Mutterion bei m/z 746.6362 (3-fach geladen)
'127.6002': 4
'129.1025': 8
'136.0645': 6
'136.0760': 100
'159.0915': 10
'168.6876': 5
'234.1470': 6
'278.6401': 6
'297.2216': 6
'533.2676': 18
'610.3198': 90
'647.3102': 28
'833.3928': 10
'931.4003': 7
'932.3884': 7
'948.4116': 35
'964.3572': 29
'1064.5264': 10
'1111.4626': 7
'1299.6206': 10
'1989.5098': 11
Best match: DKTEDDMEYYDWNNNASK
Estimated confidence: high
Next best: none in contention
PTMs: none
Error: +0.6 ppm
Explained intensity: 63%
Bonds covered: 7 of 17
From protein: 28S ribosomal protein S35, mitochondrial (LOC113508990, A0A7E5X5V2)
Species: Trichoplusia ni
Stretches of unproven order: D1-E8, N14-A16, S17-K18
Annotation:
y2: 234.15
y5: 533.27
y6: 647.31
y7: 833.39
y8: 948.41
y9: 1111.46
b8: 964.36
y1-18: 129.10
y8-17: 931.40
immonium Y: 136.08
immonium W: 159.09

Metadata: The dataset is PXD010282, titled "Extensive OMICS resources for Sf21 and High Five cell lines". Species in the dataset: Spodoptera frugiperda and Trichoplusia ni. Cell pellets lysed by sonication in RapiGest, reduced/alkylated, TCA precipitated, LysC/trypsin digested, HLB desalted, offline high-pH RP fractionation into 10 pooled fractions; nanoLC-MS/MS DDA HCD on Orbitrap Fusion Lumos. Sample conditions: strain: High Five; material: cells; extract: tryptic peptides, high pH reversed-phase prefractionated; method: MaxQuant Andromeda peak list, HCD FTMS. The sample was digested using trypsin. These are deconvoluted peaks, so an ion of higher charge, the precursor included, can appear at its 1+ m/z.